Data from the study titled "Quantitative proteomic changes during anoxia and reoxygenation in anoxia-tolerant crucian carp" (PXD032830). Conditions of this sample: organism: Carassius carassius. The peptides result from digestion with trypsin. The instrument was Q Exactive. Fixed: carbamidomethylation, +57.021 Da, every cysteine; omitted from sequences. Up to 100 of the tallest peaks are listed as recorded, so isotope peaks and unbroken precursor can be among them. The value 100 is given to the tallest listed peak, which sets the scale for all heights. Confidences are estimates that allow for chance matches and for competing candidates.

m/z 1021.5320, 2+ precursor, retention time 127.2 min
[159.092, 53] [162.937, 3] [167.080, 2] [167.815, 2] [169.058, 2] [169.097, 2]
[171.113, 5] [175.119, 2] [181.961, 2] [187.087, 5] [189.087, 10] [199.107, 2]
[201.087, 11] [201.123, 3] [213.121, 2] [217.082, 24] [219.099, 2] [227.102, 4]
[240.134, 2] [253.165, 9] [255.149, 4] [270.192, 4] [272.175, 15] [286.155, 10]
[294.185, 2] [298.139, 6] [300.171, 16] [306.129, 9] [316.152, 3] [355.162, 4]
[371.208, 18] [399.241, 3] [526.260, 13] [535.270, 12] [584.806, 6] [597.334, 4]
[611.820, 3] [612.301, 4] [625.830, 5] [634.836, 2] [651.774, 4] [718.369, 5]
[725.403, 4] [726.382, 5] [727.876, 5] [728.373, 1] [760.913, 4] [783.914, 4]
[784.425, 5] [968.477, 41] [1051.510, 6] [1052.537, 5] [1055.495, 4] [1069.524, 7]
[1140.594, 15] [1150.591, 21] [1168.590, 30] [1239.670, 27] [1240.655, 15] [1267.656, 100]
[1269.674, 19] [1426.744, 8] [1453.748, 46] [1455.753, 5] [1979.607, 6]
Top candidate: LRTPEQGADTVVWLAVSEA
Estimated probability: 0.99
Competing matches: none in contention
Error: +0.7 ppm | Explained intensity: 82% | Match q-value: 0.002
Fragment matches:
159.09 → immonium W
171.11 → internal-AV
189.09 → internal-DT-28
199.11 → internal-TP
201.09 → y(2)-18
201.12 → internal-TV
217.08 → internal-DT
219.10 → y(2)
227.10 → internal-PE
253.17 → b(2)-17
270.19 → b(2)
272.18 → internal-WL-28
286.16 → internal-VW
298.14 → internal-DTV-18
300.17 → internal-WL
306.13 → y(3)
316.15 → internal-DTV
355.16 → internal-PEQ
371.21 → internal-WLA
399.24 → internal-VWL
526.26 → b(10)-18(2+)
535.27 → b(10)(2+)
584.81 → b(11)(2+)
597.33 → b(5)
625.83 → b(12)-17(2+)
718.37 → b(13)-18(2+)
725.40 → b(6)
783.91 → b(14)(2+)
968.48 → b(9)
1051.51 → b(10)-18
1069.52 → b(10)
1140.59 → a(11)
1150.59 → b(11)-18
1168.59 → b(11)
1239.67 → a(12)
1267.66 → b(12)
1453.75 → b(13)